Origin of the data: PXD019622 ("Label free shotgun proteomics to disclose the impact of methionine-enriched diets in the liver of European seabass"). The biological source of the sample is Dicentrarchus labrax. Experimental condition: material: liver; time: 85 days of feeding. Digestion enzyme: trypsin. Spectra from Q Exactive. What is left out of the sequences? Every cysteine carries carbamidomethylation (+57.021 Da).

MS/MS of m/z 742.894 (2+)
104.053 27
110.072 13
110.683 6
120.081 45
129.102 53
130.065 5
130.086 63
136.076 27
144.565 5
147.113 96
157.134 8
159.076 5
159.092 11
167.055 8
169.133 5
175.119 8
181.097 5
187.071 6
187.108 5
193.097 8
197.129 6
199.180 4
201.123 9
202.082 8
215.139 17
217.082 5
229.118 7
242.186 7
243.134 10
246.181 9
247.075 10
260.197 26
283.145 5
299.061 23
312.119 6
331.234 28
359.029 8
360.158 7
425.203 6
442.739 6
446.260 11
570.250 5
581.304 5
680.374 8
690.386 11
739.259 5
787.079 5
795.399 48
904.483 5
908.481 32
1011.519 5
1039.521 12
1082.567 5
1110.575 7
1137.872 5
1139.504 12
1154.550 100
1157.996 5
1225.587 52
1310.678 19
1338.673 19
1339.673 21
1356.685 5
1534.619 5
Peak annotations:
y1 +K 147.113
y2 +L 260.197
y3 +A 331.234
y4 +D 446.260
y6 +LM 690.386
y8 +VD 904.483
b3 +[-17.0265]-QEA 312.119
b4 +L 425.203
b5 +R 581.304
b6 +V 680.374
b7 +D 795.399
b8 +L 908.481
b9 +M 1039.521
b10 +D 1154.550
b11 +A 1225.587
b12 +L 1338.673
y1-18 129.102
y1-17 130.086
y2-18 242.186
a12 1310.678
internal DA-28 159.076
internal DA 187.071
internal DL-28 201.123
internal DL 229.118
internal MD 247.075
internal DLM 360.158
immonium M 104.053
b12 13C 1339.673
Match: [-17.0265]-QEALRVDLMDALK (secure)
Mods: cyclisation to pyroglutamate on the N-terminus | Molecular formula: C64H109N17O21S | Calculated monoisotopic mass: 1483.7705 Da | Bond coverage: 10 of 12 | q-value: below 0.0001 | Species: Dicentrarchus labrax | Neutral mass: 1483.773 Da | Order not fixed by the main ion series: Q1-A3